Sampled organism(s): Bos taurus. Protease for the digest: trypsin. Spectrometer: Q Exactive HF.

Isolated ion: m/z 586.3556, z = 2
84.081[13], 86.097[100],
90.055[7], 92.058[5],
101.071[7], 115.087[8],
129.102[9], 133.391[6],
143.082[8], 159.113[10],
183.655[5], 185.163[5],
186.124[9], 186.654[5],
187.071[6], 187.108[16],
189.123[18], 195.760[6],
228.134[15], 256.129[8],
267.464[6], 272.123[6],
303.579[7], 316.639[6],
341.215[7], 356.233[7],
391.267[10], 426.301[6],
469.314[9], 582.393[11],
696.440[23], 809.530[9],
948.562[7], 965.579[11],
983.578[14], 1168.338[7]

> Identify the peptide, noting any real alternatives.
GKGIIINISSVA, 99%

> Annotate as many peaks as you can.
90.055: y1; 189.123: y2; 186.124: b2; 356.233: b4; 469.314: b5; 582.393: b6; 696.440: b7; 809.530: b8; 983.578: b10; 965.579: b10-H2O; 159.113: SV-CO internal; 187.108: SV internal; 228.134: IN internal; 84.081: Imm-K-NH3; 86.097: Imm-L/I